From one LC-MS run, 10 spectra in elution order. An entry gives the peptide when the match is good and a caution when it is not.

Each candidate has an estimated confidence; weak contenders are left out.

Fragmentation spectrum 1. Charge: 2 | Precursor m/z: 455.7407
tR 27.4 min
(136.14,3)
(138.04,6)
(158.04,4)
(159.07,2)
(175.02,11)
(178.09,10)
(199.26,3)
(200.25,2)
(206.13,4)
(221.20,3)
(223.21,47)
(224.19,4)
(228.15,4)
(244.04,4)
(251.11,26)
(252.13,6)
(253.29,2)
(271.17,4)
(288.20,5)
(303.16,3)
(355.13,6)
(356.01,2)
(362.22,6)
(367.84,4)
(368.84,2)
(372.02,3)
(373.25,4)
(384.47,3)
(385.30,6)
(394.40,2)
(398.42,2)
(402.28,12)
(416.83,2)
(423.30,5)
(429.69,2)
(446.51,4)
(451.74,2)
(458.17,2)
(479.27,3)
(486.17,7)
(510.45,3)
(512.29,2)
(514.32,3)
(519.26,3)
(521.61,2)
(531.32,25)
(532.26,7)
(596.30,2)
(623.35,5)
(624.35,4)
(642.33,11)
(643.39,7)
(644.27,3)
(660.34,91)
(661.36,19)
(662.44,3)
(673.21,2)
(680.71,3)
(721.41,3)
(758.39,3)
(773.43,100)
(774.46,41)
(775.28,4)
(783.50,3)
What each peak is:
* 175.02 = y1
* 288.20 = y2
* 402.28 = y3
* 531.32 = y4
* 660.34 = y5
* 773.43 = y6
* 251.11 = b2
* 623.35 = b5
* 271.17 = y2-NH3
* 514.32 = y4-NH3
* 642.33 = y5-H2O
* 362.22 = b3-H2O
* 223.21 = a2
* 532.26 = y4 13C
* 661.36 = y5 13C
* 774.46 = y6 13C
Suggested sequence: HLEENLR (95%)
Elemental formula: C38H63N13O13
Bond coverage: 6 of 6
Measured neutral mass: 909.467 Da
Order not shown by the fragments: none

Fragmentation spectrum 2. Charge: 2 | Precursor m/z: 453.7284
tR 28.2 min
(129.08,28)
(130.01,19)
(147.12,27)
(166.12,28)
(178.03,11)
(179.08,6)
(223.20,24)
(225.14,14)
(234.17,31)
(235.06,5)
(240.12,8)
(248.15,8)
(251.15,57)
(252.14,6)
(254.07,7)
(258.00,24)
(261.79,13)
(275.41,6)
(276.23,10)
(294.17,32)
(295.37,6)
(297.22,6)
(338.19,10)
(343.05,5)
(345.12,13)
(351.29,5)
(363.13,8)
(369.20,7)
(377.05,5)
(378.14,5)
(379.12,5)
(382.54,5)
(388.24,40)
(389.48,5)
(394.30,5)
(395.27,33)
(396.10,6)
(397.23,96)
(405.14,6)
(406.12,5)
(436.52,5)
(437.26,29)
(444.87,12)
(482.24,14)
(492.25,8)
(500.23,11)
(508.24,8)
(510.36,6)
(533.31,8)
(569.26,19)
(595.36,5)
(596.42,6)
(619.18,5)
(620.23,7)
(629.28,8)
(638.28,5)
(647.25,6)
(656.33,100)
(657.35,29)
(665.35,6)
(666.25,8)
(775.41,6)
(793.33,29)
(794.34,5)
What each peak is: no assignments
Suggested sequence: none found
Measured neutral mass: 905.442 Da

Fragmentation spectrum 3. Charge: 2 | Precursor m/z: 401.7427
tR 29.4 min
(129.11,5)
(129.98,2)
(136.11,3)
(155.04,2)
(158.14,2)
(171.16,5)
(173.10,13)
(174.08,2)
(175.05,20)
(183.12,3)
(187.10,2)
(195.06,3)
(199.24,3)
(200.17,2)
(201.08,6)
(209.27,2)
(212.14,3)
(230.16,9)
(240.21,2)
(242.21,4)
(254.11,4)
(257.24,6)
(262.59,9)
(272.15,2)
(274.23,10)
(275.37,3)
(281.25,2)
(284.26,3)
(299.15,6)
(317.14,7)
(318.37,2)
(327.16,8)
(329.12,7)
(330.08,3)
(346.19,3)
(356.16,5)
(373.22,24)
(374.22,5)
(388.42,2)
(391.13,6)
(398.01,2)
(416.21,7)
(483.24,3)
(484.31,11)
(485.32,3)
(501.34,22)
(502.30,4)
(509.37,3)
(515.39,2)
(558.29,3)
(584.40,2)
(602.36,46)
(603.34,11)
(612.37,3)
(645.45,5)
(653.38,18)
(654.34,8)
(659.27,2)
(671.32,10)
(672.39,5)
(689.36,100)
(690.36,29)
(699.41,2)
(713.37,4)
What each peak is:
* 175.05 = y1
* 602.36 = y5
* 689.36 = y6
* 201.08 = b2
* 356.16 = y3-H2O
* 584.40 = y5-H2O
* 671.32 = y6-H2O
* 183.12 = b2-H2O
* 173.10 = a2
* 603.34 = y5 13C
* 690.36 = y6 13C
Suggested sequence: LSEVAKR (50%) or ISEKGLR (10%)
Different peptides fit this precursor.
Measured neutral mass: 801.471 Da

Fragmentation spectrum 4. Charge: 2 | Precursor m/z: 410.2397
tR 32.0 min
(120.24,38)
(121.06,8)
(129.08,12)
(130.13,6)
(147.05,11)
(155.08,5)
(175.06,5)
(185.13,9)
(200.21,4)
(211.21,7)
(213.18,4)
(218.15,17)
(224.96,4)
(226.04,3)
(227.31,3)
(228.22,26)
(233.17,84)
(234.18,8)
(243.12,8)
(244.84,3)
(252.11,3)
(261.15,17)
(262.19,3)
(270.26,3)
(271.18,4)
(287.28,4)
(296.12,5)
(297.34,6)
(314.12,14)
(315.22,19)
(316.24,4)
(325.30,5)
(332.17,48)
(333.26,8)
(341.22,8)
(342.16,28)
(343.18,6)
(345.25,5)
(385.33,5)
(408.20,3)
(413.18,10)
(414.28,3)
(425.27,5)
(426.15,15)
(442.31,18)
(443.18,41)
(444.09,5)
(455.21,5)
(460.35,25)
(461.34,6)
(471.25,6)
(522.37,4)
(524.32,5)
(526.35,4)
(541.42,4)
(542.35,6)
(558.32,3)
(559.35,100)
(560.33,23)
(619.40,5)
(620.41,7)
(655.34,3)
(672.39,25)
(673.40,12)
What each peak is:
* 147.05 = y1
* 218.15 = y2
* 332.17 = y3
* 559.35 = y5
* 672.39 = y6
* 261.15 = b2
* 673.40 = b6
* 129.08 = y1-H2O
* 314.12 = y3-H2O
* 315.22 = y3-NH3
* 443.18 = y4-NH3
* 243.12 = b2-H2O
* 342.16 = b3-H2O
* 471.25 = b4-NH3
* 233.17 = a2
* 444.09 = y4-NH3 13C
* 560.33 = y5 13C
Suggested sequence: FLVQNAK (98%)
Elemental formula: C38H62N10O10
Bond coverage: 5 of 6
Measured neutral mass: 818.465 Da
Order not shown by the fragments: V3-Q4

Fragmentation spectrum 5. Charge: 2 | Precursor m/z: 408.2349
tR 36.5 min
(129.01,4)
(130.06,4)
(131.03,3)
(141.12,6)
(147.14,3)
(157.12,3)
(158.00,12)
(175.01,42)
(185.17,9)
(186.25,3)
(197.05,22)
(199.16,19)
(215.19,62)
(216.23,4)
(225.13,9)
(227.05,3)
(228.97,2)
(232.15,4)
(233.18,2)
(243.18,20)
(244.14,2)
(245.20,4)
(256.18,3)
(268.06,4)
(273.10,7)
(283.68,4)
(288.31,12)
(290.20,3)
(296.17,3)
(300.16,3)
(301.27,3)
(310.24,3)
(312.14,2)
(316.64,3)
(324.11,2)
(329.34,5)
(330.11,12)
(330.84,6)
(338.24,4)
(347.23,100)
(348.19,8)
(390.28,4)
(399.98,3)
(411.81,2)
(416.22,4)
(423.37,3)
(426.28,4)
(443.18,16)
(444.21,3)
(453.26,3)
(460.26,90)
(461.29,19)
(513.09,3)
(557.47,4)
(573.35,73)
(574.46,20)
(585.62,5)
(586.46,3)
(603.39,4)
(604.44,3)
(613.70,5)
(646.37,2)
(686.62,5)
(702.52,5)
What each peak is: no assignments
Suggested sequence: no reliable match
Measured neutral mass: 814.455 Da

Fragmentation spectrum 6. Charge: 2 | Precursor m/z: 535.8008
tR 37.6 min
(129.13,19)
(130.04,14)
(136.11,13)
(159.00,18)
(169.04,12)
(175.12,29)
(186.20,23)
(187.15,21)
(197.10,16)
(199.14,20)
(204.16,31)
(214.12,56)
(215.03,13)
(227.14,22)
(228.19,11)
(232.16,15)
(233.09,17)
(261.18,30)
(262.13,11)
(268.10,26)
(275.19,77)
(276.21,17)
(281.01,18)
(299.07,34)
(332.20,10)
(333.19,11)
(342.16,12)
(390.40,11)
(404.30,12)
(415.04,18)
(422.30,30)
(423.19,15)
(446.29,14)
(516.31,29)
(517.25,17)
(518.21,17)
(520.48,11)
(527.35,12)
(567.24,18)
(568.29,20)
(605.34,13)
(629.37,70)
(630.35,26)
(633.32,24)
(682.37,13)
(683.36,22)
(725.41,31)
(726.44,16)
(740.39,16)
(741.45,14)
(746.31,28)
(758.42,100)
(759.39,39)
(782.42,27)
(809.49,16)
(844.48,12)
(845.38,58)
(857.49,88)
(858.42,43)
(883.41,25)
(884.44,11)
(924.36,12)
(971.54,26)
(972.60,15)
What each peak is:
* 175.12 = y1
* 516.31 = y4
* 629.37 = y5
* 758.42 = y6
* 857.49 = y7
* 971.54 = y8
* 214.12 = b2
* 740.39 = y6-H2O
* 197.10 = b2-NH3
* 186.20 = a2
* 630.35 = y5 13C
* 759.39 = y6 13C
* 858.42 = y7 13C
* 972.60 = y8 13C
Suggested sequence: VNVELNNIR (95%)
Elemental formula: C45H79N15O15
Bond coverage: 6 of 8
Measured neutral mass: 1069.587 Da
Order not shown by the fragments: N6-I8

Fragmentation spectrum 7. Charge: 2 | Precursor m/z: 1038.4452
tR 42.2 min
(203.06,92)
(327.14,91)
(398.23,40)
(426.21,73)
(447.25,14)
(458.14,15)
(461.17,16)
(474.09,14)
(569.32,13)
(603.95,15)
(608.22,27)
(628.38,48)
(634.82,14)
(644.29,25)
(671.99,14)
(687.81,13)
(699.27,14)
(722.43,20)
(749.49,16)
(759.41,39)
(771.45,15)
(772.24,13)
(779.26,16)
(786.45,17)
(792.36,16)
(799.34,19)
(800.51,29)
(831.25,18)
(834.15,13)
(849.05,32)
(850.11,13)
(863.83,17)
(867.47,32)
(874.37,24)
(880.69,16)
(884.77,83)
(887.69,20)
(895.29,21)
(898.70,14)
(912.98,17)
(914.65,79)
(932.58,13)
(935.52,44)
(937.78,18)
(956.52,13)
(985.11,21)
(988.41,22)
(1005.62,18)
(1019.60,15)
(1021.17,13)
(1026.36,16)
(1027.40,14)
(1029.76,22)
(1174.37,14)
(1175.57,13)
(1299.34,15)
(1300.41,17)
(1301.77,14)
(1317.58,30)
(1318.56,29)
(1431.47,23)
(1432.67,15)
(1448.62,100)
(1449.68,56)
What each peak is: no assignments
Suggested sequence: no confident match
Measured neutral mass: 2074.876 Da

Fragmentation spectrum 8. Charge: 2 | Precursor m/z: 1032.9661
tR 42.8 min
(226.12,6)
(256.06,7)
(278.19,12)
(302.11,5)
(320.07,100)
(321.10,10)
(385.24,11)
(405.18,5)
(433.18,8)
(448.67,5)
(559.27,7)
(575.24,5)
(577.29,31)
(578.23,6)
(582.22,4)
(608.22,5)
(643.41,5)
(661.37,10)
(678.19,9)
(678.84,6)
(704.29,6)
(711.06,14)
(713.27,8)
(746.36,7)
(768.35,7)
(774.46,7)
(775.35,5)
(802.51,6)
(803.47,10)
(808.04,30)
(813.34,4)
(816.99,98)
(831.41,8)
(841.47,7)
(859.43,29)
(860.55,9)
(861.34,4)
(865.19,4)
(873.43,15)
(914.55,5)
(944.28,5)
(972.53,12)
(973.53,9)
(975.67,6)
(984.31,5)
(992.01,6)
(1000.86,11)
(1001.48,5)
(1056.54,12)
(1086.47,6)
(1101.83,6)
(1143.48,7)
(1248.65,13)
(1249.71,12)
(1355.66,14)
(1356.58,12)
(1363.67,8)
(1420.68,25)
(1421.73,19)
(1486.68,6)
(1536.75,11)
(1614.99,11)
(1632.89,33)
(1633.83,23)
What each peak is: no assignments
Suggested sequence: no peptide assigned
Measured neutral mass: 2063.918 Da

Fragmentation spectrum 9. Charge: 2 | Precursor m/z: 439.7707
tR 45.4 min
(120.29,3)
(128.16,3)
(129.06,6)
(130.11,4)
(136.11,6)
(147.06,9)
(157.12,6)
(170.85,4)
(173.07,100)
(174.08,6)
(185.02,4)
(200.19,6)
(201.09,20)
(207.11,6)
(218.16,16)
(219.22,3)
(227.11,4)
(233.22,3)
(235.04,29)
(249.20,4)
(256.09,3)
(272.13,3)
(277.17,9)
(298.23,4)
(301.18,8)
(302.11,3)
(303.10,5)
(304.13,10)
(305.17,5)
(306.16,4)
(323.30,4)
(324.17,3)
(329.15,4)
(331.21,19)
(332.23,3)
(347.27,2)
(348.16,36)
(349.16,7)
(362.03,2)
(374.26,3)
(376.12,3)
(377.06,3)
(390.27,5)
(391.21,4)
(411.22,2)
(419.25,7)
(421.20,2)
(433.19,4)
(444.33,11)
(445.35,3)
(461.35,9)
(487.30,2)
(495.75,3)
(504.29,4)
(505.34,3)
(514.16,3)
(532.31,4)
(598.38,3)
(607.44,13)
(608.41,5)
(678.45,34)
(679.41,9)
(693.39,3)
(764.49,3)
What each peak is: no assignments
Suggested sequence: no reliable match
Measured neutral mass: 877.527 Da

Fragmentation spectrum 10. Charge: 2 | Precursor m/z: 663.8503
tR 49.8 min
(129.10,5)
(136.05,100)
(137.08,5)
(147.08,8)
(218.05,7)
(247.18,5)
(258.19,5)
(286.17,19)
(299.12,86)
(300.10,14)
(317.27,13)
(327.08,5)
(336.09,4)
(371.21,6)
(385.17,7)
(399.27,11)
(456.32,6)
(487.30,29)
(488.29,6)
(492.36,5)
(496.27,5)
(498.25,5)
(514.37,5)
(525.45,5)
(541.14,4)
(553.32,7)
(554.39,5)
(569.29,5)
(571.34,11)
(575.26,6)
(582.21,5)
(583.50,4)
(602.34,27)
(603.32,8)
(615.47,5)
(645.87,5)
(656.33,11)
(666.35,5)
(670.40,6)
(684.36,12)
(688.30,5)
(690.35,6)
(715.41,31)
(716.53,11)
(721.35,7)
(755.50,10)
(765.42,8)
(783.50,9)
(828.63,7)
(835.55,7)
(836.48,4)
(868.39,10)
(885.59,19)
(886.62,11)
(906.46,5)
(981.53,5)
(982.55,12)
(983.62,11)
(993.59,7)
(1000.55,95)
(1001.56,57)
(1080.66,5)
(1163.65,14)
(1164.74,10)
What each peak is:
* 575.26 = y5
* 688.30 = y6
* 835.55 = y7
* 906.46 = y8
* 993.59 = y9
* 492.36 = b5
* 670.40 = y6-H2O
* 136.05 = imm Y
* 836.48 = y7 13C
Suggested sequence: VAYSAFLMATPR (40%)
Measured neutral mass: 1325.686 Da

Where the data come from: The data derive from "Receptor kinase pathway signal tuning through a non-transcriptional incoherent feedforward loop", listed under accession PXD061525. Sample source (organism): Arabidopsis thaliana. The study asks how CLE45 peptide signalling through the receptor kinase BAM3 regulates its downstream effector MAKR5 in Arabidopsis vascular development. MAKR5-GFP was immunoprecipitated from wild-type or bam3-2 backgrounds after mock or CLE45 treatment in three experiments (roots, seedlings, VISUAL-assay cotyledons). Interactors and MAKR5 phosphorylation were analysed by LC-MS/MS. Anti-GFP immunoprecipitation of MAKR5-GFP, SDS-PAGE, in-gel trypsin digestion (5 lane slices for shotgun, or MAKR5 band for phospho analysis); nano-LC C18 on an Orbitrap Fusion, DDA top speed, HCD, ion-trap MS2. Recorded for this sample: treatment: CLE45 peptide; material: roots; dose: 20 nM; time: 3 h treatment; extract: anti-GFP immunoprecipitate, gel lane 15-250 kDa. Proteolysis: trypsin. MS used: Orbitrap Fusion. Fragments were measured at unit resolution, so match them within 0.5 m/z.